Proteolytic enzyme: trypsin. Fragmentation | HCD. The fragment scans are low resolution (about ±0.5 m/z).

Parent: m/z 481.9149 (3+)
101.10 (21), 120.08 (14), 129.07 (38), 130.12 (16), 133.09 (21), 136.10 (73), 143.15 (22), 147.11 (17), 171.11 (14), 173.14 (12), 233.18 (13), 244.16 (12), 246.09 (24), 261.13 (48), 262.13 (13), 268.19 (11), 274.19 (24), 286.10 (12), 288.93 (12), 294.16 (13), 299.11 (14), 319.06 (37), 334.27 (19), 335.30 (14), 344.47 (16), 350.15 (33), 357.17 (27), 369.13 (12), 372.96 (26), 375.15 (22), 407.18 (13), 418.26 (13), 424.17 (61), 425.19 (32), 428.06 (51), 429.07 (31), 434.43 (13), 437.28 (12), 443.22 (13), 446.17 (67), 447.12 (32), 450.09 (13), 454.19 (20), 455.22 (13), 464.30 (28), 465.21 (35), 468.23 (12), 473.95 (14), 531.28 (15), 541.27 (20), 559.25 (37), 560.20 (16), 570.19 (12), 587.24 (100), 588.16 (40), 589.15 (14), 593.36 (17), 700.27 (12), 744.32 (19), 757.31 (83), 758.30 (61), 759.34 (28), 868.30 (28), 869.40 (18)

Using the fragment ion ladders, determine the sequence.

At charge 3+, a precursor m/z of 481.9149 gives a neutral mass of 1442.723 Da.

The y ladder begins at 19.018 (water plus a proton) and is read from the C-terminus:
y1 147.11: +128.09 = K/Q
y2 261.13: +114.02 = N
y3 424.17: +163.04 = Y
y4 587.24: +163.07 = Y
y5 700.27: +113.03 = L/I
y6 757.31: +57.04 = G
Gap between the last y ion and the whole peptide (MH+): 686.42 = unidentified residues

The b-ion series, read from the N-terminus, with a start of 1.007 (one proton):
b2 274.19: +273.18 = possibly C(+57.02) + L/I, or S + W (order not shown)
b3 375.15: +100.96 = T
b4 446.17: +71.02 = A
b5 559.25: +113.08 = L/I
b7 744.32: +185.07 = possibly A + N, or G + K/Q (order not shown)

Across the two ladders, b 559.25 to the complement of y 757.31: 128.18 = K/Q

The steps fix [gap 273.18]TAL(K/Q)GLYYN(K/Q), where a mass stands for residues that they leave open. Leu and Ile weigh the same, so both are written L.

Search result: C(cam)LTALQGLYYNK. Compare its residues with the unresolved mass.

273.18 Da is C(cam)L, whose residues add up to 273.115.
Total: 1442.723 Da calculated, 1442.723 Da from the precursor.

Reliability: near certain
Interpreted peaks: y1 = 147.11 | y2 = 261.13 | y3 = 424.17 | y4 = 587.24 | y4^2 = 294.16 | y5 = 700.27 | y6 = 757.31 | y7^2 = 443.22 | b2 = 274.19 | b3 = 375.15 | b4 = 446.17 | b5 = 559.25 | b7 = 744.32 | y1-H2O = 129.07 | y3-NH3 = 407.18 | y4-NH3 = 570.19 | b3-H2O = 357.17 | b5-H2O = 541.27 | a1 = 133.09 | a2 = 246.09 | a5 = 531.28 | imm. Y = 136.10 | b5 13C = 560.20 | y4 13C = 588.16